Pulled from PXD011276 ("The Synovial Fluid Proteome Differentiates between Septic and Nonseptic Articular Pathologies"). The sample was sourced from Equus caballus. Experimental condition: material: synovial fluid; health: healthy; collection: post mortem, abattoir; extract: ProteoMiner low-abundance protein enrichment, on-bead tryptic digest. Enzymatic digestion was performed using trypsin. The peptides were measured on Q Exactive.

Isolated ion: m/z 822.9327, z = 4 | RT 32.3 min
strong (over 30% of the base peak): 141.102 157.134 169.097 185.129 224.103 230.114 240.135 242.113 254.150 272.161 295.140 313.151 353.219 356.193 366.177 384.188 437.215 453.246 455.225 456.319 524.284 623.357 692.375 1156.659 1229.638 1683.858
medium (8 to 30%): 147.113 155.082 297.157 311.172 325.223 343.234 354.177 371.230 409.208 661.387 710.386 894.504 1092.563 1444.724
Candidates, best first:
1) LASVPAGGAVAVSAAPGSAAPAAGSAPAAAEEKKEEK, probability 0.90
Formula: C141H234N40O50
Precursor mass error: +0.6 ppm
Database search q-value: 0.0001
Source protein: Large ribosomal subunit protein P2 (RPLP2, H9GZL8)
Protein positions: 64-100
Measured neutral mass: 3287.702 Da
Annotation: {"147.113": "y1+", "157.134": "a2+", "185.129": "b2+", "224.103": "int PGS-H2O", "230.114": "int SAA", "240.135": "int AAP", "242.113": "int PGS", "254.150": "b3-H2O+", "272.161": "b3+", "297.157": "int AAPG", "311.172": "int AAPA", "313.151": "int APGS", "343.234": "a4+", "353.219": "b4-H2O+", "354.177": "int PAGGA", "371.230": "b4+", "384.188": "int PGSAA", "453.246": "int PAGGAV", "455.225": "int PAAGSA", "661.387": "y5+", "894.504": "b11+", "1229.638": "y11+", "1444.724": "y14+", "1683.858": "y17+"}